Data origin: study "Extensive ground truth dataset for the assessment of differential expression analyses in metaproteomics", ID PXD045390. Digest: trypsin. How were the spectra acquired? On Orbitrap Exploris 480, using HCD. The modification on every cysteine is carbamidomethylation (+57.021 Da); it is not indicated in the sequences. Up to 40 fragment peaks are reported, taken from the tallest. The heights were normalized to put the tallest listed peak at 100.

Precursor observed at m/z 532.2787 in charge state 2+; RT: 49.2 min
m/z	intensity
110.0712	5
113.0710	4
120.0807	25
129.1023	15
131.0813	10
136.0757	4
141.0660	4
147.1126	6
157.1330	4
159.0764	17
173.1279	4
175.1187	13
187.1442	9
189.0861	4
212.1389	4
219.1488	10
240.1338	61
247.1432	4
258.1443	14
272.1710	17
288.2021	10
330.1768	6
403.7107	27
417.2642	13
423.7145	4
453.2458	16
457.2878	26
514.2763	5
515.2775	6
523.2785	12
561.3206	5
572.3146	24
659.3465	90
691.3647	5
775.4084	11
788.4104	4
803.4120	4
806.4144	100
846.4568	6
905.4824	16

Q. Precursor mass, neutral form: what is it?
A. 1062.543 Da, i.e. (m/z − 1.00728) × 2.

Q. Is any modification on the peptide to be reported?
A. No modifications to list.

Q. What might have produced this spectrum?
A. GTVFSDGKPR
Confidence: confident, 99%

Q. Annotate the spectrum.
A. [(120.08, "Imm-F"), (131.08, "a2"), (141.07, "b2-H2O"), (159.08, "b2"), (175.12, "y1"), (219.15, "internal VF-CO"), (240.13, "b3-H2O"), (247.14, "internal VF"), (258.14, "b3"), (272.17, "y2"), (330.18, "y6 2+"), (403.71, "y7 2+"), (453.25, "y8 2+"), (457.29, "y4"), (523.28, "p-H2O 2+"), (572.31, "y5"), (659.35, "y6"), (788.41, "y7-H2O"), (806.41, "y7"), (905.48, "y8")]